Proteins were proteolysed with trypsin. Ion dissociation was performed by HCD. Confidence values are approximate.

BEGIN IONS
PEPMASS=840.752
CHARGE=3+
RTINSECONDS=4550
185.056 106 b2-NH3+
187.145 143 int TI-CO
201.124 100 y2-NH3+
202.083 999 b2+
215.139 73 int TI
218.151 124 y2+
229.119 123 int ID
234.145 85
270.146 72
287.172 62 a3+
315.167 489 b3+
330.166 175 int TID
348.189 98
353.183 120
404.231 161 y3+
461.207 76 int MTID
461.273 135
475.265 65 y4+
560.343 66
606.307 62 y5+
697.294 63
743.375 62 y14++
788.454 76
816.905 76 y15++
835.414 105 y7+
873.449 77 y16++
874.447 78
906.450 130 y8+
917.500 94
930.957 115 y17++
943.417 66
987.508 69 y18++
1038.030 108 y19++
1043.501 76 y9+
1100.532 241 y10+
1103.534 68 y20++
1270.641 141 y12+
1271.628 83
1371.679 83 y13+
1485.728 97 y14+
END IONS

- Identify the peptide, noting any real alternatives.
  SNLMTIDLFNTGIGHATQMAWAK
Assignment confidence: confident, 99%
Probably co-isolated: GGGGSGNEVVELTDANFEDLVLNSK (3+), giving y2+ 234.145, y3+ 348.189, y4+ 461.273, y5+ 560.343, y7+ 788.454, y8+ 917.500, b11+ 943.417